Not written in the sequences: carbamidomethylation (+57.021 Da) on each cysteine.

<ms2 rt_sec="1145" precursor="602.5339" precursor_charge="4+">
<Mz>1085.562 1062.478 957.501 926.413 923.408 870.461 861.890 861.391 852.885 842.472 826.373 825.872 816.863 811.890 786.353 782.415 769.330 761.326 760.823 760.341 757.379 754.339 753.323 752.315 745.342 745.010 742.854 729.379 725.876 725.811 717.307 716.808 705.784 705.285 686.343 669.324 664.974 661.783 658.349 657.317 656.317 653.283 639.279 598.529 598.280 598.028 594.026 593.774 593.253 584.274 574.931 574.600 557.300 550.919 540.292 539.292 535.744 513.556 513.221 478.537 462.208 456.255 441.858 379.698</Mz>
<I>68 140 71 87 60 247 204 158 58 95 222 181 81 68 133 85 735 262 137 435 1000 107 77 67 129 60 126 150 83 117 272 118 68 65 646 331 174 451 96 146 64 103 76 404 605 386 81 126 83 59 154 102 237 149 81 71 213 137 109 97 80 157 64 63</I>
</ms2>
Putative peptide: GRELTEALSQHDFHEQNMHK
Chance of being right: 0.99
Modifications: none
Theoretical neutral mass: 2406.1135 Da
Precursor error: -2.9 ppm
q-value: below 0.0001
Order not shown by the fragments: G1-L4, Q16-N17
Peaks accounted for: [(757.379, "b7"), (769.330, "y12 2+"), (686.343, "b6"), (598.280, "precursor-NH3 4+"), (661.783, "y10 2+"), (598.529, "precursor-NH3 4+ 13C"), (598.028, "precursor-H2O 4+"), (669.324, "b12 2+"), (717.307, "y11-NH3 2+"), (870.461, "b8"), (557.300, "b5"), (826.373, "y13 2+ 13C"), (535.744, "y8 2+"), (861.890, "y14 2+ 13C"), (825.872, "y13 2+"), (664.974, "b17 3+"), (861.391, "y14 2+"), (456.255, "b4"), (574.931, "y14 3+ 13C"), (550.919, "y13 3+"), (657.317, "y5"), (1062.478, "b18 2+"), (513.556, "y12 3+ 13C"), (760.823, "y12-NH3 2+"), (786.353, "y6"), (742.854, "b13 2+"), (716.808, "y11-H2O 2+"), (725.811, "y11 2+"), (513.221, "y12 3+"), (754.339, "b19 3+"), (574.600, "y14 3+"), (658.349, "a6"), (842.472, "a8"), (593.253, "y9 2+"), (816.863, "y13-H2O 2+"), (462.208, "y7 2+"), (957.501, "b9"), (539.292, "b5-H2O"), (1085.562, "b10"), (923.408, "y7"), (584.274, "b15 3+"), (852.885, "y14-NH3 2+")]

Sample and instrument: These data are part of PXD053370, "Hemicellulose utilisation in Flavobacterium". Material from Flavobacterium sp. F52 was analysed. Recorded for this sample: strain: DSM2064 (UW101); material: whole cells; medium: minimal A medium with xyloglucan. Digestion protease: trypsin. Analysis was carried out on Orbitrap Fusion.